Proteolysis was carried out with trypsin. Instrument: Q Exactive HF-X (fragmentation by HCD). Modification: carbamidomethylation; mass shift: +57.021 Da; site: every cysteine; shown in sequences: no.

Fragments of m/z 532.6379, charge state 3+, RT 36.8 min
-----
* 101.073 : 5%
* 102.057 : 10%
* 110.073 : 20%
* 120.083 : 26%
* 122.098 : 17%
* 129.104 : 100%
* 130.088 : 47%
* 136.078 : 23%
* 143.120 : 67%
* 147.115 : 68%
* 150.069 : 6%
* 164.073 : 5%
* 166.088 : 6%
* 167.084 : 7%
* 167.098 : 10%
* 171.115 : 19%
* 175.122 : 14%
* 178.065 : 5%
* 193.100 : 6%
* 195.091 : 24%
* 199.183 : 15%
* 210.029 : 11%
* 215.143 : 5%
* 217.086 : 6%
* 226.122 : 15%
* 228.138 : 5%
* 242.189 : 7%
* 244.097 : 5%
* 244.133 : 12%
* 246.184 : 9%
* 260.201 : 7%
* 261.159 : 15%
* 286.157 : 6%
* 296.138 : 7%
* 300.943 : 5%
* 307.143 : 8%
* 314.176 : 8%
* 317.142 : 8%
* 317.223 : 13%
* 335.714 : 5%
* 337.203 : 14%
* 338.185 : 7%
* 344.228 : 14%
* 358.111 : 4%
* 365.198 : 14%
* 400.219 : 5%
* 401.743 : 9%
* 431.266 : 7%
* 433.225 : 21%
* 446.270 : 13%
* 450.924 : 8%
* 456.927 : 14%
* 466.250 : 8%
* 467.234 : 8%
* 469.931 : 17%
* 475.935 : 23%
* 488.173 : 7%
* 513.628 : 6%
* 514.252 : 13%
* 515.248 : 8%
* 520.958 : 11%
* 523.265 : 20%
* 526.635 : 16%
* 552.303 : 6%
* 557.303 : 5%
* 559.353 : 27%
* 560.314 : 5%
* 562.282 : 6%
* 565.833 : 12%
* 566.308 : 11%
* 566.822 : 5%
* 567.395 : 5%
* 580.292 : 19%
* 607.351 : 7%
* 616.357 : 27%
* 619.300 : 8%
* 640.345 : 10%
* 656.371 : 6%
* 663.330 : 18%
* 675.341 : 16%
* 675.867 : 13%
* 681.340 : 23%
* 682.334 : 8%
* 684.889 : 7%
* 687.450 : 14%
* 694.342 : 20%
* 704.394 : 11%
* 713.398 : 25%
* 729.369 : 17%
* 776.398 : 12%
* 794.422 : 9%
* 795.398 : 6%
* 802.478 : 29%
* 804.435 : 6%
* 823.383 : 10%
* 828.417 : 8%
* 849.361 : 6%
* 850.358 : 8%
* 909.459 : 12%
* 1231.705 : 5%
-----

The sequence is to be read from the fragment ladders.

The neutral mass calculated from the precursor m/z 532.6379 and charge 3+ is 1594.892 Da.

For the y series, read from the C-terminus and start from water plus a proton (19.018):
y1 147.115: +128.097 = K
y2 246.184: +99.069 = V
y3 317.223: +71.039 = A
y4 446.270: +129.047 = E
y5 559.353: +113.083 = L/I
y6 687.450: +128.097 = K
y7 802.478: +115.028 = D
y ion 1231.705: +429.227 = a gap, not read here
Taking the last y ion from MH+ leaves 364.19 = a gap, not read here

b series, N-terminal end first, starting from the mass of a proton (1.007):
b2 171.115: +170.108 = maybe A + V, or G + L/I; order not shown
b3 228.138: +57.023 = G
b4 365.198: +137.060 = H
b5 466.250: +101.052 = T
b6 523.265: +57.015 = G
b7 580.292: +57.027 = G
b8 681.340: +101.048 = T
b9 794.422: +113.082 = L/I
b10 909.459: +115.037 = D

What the steps support is (170.108 Da)GHTGGTLDKLEAVK; they leave the rest open. L stands for leucine or isoleucine, which have the same mass.

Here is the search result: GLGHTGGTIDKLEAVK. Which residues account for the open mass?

GL accounts for the 170.108 gap (calc. 170.106).
Its calculated mass is 1594.868 Da, and the precursor gives 1594.892.

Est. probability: 99%
Peak identities:
| m/z | ion |
|---|---|
| 147.115 | y1+ |
| 246.184 | y2+ |
| 317.223 | y3+ |
| 446.270 | y4+ |
| 559.353 | y5+ |
| 687.450 | y6+ |
| 344.228 | y6++ |
| 802.478 | y7+ |
| 401.743 | y7++ |
| 565.833 | y11++ |
| 1231.705 | y12+ |
| 616.357 | y12++ |
| 684.889 | y13++ |
| 456.927 | y13+++ |
| 713.398 | y14++ |
| 475.935 | y14+++ |
| 513.628 | y15+++ |
| 171.115 | b2+ |
| 228.138 | b3+ |
| 365.198 | b4+ |
| 466.250 | b5+ |
| 523.265 | b6+ |
| 580.292 | b7+ |
| 681.340 | b8+ |
| 794.422 | b9+ |
| 909.459 | b10+ |
| 640.345 | b13++ |
| 675.867 | b14++ |
| 129.104 | y1-H2O+ |
| 130.088 | y1-NH3+ |
| 335.714 | y6-NH3++ |
| 607.351 | y12-H2O++ |
| 704.394 | y14-H2O++ |
| 562.282 | b7-H2O+ |
| 663.330 | b8-H2O+ |
| 566.822 | b12-H2O++ |
| 143.120 | a2+ |
| 337.203 | a4+ |
| 526.635 | prec-H2O+++ |
| 195.091 | internal-GH |
| 215.143 | internal-TI |
| 242.189 | internal-KL |
| 244.133 | internal-DK |
| 296.138 | internal-GHT |
| 314.176 | internal-LEA |
| 102.057 | imm. E |
| 110.073 | imm. H |
Further peaks fit a co-eluting peptide: REFFNETDEAVNK (3+), giving y2+ 261.159, b2+ 286.157, y4+ 431.266, b3+ 433.225, y5+ 560.314, y6+ 675.341, b5+ 694.342, b6+ 823.383